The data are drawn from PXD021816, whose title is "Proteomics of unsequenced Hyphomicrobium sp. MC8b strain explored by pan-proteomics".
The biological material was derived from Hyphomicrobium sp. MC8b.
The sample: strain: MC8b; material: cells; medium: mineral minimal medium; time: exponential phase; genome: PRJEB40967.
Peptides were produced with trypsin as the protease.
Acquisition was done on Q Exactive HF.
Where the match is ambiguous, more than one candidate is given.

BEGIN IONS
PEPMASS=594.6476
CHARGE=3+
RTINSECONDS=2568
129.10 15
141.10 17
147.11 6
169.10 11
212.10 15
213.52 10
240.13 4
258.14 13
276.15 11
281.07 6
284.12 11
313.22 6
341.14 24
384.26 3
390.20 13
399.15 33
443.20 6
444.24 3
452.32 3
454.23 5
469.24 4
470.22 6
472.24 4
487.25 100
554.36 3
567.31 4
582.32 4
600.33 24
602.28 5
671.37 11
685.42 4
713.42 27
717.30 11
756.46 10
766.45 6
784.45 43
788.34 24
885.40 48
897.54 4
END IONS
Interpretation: K[+14.0157]AVSE[+14.0157]GIAIPADDPNEK - moderate
Peak annotations: 129.10 (y1-H2O), 141.10 (PA-CO internal), 147.11 (y1), 169.10 (PA internal), 212.10 (PN internal), 258.14 (y2-H2O), 276.15 (y2), 284.12 (PAD internal), 313.22 (b3), 341.14 (PNE internal), 390.20 (y3), 399.15 (PADD internal), 443.20 (y8++), 469.24 (y4-H2O), 470.22 (y4-NH3), 487.25 (y4), 582.32 (b6-H2O), 600.33 (b6), 602.28 (y5), 685.42 (a7), 713.42 (b7), 717.30 (y6), 756.46 (a8), 766.45 (b8-H2O), 784.45 (b8), 788.34 (y7), 885.40 (y8), 897.54 (b9)